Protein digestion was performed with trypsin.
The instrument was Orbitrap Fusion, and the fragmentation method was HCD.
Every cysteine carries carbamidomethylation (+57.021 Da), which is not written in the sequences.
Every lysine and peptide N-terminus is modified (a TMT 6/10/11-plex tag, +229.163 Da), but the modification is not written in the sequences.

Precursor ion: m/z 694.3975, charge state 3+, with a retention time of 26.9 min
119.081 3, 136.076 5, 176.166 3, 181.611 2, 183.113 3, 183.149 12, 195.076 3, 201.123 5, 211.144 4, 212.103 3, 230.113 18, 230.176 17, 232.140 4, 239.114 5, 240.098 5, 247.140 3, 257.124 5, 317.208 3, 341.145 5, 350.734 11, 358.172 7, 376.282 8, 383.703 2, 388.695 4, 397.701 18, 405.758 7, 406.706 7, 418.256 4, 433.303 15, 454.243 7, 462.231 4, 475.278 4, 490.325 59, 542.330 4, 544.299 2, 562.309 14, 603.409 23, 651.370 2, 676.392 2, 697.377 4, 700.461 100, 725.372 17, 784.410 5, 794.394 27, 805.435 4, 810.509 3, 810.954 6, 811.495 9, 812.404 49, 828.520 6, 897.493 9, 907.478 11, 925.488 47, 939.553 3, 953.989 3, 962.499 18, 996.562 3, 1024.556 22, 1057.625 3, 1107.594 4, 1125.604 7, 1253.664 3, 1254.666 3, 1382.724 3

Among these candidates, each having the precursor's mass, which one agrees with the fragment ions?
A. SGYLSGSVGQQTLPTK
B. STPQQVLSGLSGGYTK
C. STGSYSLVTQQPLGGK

C: STGSYSLVTQQPLGGK. The b and y ions that match come to 2 for A, 3 for B and 18 for C.

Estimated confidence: 99%
Fragment annotation:
  700.461 y(5)
  490.325 y(3)
  812.404 b(6)
  925.488 b(7)
  794.394 b(6)-H2O
  603.409 y(4)
  1024.556 b(8)
  230.113 int(TQ)
  725.372 b(5)
  433.303 y(2)
  562.309 b(4)
  183.149 int(PL-CO)
  350.734 y(5)^2
  907.478 b(7)-H2O
  811.495 y(6)-NH3
  897.493 a(7)
  376.282 y(1)
  1125.604 b(9)
  358.172 int(TQQ)
  828.520 y(6)
  257.124 int(QQ)
  136.076 imm Y
  784.410 a(6)
  201.123 int(SL)
  697.377 a(5)
  211.144 int(PL)
  1107.594 b(9)-H2O
  475.278 b(3)
  418.256 b(2)
  1254.666 b(10) isotope
  996.562 a(8)
  317.208 b(1)
  1057.625 y(8)
  1253.664 b(10)
  183.113 int(SL-H2O)
  212.103 int(TQ-H2O)
  939.553 y(7)-NH3
  544.299 b(4)-H2O